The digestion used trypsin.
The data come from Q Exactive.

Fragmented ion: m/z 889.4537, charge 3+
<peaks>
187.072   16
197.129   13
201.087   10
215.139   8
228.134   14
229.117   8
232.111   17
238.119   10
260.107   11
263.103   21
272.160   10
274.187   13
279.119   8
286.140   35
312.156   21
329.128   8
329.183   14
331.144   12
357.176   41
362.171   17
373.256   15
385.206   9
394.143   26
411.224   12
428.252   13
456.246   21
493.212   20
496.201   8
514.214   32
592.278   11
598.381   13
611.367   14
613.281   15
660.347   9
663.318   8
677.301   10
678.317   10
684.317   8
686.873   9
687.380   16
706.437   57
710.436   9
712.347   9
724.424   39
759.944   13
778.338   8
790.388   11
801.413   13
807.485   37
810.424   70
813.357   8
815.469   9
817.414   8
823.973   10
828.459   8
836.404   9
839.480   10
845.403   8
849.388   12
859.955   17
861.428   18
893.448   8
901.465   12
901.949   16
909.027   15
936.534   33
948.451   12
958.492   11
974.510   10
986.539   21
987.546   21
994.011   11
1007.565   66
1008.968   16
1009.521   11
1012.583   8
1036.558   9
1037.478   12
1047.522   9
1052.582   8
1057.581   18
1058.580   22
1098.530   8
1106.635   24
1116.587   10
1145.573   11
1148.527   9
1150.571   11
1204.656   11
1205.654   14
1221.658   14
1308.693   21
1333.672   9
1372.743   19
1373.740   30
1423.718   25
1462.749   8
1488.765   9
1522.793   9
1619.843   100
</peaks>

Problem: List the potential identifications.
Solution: AVGEVVDFMVPVDSDVAETPHVVVR - 0.99

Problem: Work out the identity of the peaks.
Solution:
b3 228.134
y2 274.187
VGE internal 286.140
PVD internal 312.156
a4 329.183
b4 357.176
VDF internal 362.171
y3 373.256
VGEV internal 385.206
DFM internal 394.143
VPVD internal 411.224
a5 428.252
b5 456.246
VDFM internal 493.212
PVDSD internal 514.214
PVDSDV internal 613.281
y6 706.437
y15-H2O++ 801.413
y7 807.485
y15++ 810.424
b8 817.414
y16++ 859.955
y8 936.534
b9 948.451
y9 1007.565
b10 1047.522
y10 1106.635
y11 1221.658
y12 1308.693
prec++ 1333.672
y13 1423.718
y14 1522.793
y15 1619.843
Likely interfering peptide: LIDHTLLAPAATDEEVLALC[Carbamidomethyl]AEAAR, charge 3, m/z 888.47; its peaks: y6 677.301, y7 790.388, y8 861.428, y9 974.510